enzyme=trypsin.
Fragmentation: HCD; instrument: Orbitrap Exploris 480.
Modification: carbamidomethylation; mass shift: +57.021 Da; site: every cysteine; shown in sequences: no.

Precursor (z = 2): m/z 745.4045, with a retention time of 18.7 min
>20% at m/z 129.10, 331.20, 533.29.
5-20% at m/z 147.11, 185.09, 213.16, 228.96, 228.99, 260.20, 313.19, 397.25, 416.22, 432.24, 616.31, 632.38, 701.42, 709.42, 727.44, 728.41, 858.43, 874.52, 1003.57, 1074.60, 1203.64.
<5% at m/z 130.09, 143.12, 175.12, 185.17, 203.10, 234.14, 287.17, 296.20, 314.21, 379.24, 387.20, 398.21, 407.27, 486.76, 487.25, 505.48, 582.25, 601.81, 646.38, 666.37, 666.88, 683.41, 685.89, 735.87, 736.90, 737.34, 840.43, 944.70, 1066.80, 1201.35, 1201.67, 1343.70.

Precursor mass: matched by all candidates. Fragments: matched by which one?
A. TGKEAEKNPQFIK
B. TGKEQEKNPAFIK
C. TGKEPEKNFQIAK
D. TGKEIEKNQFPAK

Select A (TGKEAEKNPQFIK). Matching b and y ions: 15 for A, 9 for B, 7 for C and 7 for D.

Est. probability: 0.99
Labelled peaks: 147.11 y1; 260.20 y2; 407.27 y3; 632.38 y5; 874.52 y7; 1003.57 y8; 1074.60 y9; 1203.64 y10; 666.37 y11++; 287.17 b3; 416.22 b4; 487.25 b5; 616.31 b6; 858.43 b8; 1343.70 b12; 129.10 y1-H2O; 130.09 y1-NH3; 398.21 b4-H2O; 840.43 b8-H2O; 736.90 precursor-NH3++